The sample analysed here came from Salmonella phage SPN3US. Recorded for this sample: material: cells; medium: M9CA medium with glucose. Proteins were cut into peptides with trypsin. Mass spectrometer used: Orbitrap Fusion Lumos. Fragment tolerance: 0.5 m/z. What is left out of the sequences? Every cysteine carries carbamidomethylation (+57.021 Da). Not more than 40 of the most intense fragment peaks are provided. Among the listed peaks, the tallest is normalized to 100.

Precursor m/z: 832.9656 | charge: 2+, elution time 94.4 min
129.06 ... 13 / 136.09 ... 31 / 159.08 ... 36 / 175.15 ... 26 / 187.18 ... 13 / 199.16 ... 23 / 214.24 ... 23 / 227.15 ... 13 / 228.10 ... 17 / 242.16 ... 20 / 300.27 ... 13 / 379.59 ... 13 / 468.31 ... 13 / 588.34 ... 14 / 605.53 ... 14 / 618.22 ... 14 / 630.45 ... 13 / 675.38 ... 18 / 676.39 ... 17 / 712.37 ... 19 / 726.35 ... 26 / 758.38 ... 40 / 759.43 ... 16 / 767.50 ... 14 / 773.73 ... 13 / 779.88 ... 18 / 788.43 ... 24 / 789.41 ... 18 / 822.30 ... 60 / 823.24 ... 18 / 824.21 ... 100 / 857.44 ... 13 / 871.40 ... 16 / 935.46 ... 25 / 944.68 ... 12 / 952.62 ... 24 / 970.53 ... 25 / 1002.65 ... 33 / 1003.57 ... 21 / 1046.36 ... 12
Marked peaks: y1-18 at 129.06, a2 at 214.24, b2 at 242.16, y6 at 630.45, y13^2 at 712.37, y7 at 767.50, parent-18^2 at 824.21
Matches:
#1 QILDDELAHLGISLK 0.90
PTMs: none
Molecular formula: C74H125N19O24
Theoretical neutral mass: 1663.9145 Da
Explained intensity: 23%
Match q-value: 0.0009
Precursor neutral mass: 1663.917 Da